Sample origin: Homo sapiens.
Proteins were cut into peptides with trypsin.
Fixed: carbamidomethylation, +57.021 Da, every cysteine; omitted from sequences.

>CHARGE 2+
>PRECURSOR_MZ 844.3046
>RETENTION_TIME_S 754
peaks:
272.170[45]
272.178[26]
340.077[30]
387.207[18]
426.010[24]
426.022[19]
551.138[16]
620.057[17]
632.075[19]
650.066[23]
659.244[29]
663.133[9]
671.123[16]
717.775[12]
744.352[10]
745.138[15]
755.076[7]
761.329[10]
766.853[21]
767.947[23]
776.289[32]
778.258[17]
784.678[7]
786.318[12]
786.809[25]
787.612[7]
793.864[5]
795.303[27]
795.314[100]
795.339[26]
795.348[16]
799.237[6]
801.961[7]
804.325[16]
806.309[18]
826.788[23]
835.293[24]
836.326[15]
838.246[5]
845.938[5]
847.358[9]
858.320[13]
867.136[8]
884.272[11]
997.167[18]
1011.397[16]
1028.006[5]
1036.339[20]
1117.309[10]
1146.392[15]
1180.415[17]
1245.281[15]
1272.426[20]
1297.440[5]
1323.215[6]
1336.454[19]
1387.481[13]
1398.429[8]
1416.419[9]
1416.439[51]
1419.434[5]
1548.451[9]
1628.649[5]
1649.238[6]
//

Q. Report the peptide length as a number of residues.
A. 11 residues.

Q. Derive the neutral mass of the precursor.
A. 1686.595 Da, the result of (m/z minus 1.00728) times 2.

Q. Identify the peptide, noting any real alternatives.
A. HYDQDY[Phospho]Y[Phospho]RDPR
Conf.: very strong

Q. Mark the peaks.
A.
272.170 y2
659.244 b5
786.318 y5
795.314 p-H3PO4++
835.293 p-H2O++
884.272 b6-H2O
1272.426 y8
1387.481 y9
1398.429 b9-H2O
1416.439 b9

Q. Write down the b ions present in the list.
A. b5 and b9.

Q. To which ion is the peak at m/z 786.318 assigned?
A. The ion at m/z 786.318 is y5, corresponding to the last 5 residues (YRDPR), charge 1+.